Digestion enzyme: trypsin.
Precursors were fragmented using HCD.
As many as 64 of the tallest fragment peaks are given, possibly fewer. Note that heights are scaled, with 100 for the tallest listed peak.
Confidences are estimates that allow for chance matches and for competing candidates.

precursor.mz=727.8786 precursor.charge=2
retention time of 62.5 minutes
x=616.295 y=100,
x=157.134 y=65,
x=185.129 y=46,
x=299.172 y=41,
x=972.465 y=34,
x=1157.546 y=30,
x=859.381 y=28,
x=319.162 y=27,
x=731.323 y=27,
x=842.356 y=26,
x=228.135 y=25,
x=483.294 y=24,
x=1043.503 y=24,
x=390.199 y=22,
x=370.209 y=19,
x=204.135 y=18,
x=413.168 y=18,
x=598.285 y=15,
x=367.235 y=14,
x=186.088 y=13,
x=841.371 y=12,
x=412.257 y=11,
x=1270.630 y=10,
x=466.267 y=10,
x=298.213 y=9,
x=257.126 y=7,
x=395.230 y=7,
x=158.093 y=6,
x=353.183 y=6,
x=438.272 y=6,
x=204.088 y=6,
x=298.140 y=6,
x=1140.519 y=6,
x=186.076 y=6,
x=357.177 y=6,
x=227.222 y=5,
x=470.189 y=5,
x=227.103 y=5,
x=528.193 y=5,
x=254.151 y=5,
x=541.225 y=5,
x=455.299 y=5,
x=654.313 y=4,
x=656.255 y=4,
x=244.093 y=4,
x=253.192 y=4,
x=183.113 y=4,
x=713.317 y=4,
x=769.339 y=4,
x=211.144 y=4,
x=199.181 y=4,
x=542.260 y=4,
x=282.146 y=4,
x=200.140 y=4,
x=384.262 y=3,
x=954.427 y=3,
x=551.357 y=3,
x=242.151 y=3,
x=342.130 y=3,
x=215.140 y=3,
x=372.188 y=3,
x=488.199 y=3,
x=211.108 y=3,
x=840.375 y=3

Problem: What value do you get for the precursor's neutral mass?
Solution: 1453.743 Da, i.e. (m/z − 1.00728) × 2.

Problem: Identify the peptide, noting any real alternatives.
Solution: AIINAIQDPEAN[+0.9840]GK, firm

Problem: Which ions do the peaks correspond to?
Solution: [(157.134, "a2"), (158.093, "NA-CO internal"), (185.129, "b2"), (186.088, "NA internal"), (200.140, "IN-CO internal"), (204.135, "y2"), (227.103, "PE internal"), (228.135, "IN internal"), (242.151, "IQ internal"), (244.093, "QD internal"), (298.140, "PEA internal"), (298.213, "b3"), (299.172, "INA internal"), (319.162, "y3"), (342.130, "DPE internal"), (357.177, "IQD internal"), (372.188, "y4-H2O"), (384.262, "a4"), (390.199, "y4"), (395.230, "b4-NH3"), (412.257, "b4"), (413.168, "DPEA internal"), (455.299, "a5"), (466.267, "b5-NH3"), (470.189, "QDPE internal"), (483.294, "b5"), (598.285, "y6-H2O"), (616.295, "y6"), (713.317, "y7-H2O"), (731.323, "y7"), (841.371, "y8-H2O"), (842.356, "y8-NH3"), (859.381, "y8"), (972.465, "y9"), (1043.503, "y10"), (1140.519, "y11-NH3"), (1157.546, "y11"), (1270.630, "y12")]

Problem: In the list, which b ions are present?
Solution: b2, b3, b4 and b5.

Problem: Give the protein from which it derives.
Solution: NADH dehydrogenase [ubiquinone] 1 alpha subcomplex subunit 9, mitochondrial (ndufa9a, A8E515), residues 251 to 264.